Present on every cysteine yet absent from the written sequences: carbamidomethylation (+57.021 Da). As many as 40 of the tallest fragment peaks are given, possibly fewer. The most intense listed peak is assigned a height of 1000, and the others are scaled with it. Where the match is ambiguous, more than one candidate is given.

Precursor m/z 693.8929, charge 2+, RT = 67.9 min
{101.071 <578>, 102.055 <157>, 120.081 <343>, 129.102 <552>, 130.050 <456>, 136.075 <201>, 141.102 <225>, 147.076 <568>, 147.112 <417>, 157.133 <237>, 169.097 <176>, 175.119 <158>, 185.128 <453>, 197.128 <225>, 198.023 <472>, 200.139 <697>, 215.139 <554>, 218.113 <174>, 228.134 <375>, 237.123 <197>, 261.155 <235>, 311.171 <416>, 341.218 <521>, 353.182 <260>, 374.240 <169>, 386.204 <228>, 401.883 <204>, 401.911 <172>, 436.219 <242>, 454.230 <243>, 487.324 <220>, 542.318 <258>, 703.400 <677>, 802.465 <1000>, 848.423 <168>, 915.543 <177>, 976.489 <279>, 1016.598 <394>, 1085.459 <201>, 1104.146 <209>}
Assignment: ELQTIVTDLINK
Confidence: 0.99
Matched intensity: 46% | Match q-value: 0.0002 | Organism: Schistosoma mansoni | Observed mass: 1385.771 Da | Residues the ladder does not order: E1-Q3, T7-D8
Matched peaks: 101.07 (immonium Q), 102.06 (a1), 129.10 (y1-H2O), 147.11 (y1), 215.14 (a2), 261.16 (y2), 341.22 (internal-LIN), 353.18 (b3-H2O), 374.24 (y3), 454.23 (b4-H2O), 487.32 (y4), 703.40 (y6), 802.47 (y7), 915.54 (y8), 1016.60 (y9)

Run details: Taxon: Schistosoma mansoni. Sample details: material: esophageal fragment of adult worm; time: adult, 45 days after mouse infection. The proteins had been digested by trypsin. Mass spectrometer: Q Exactive HF.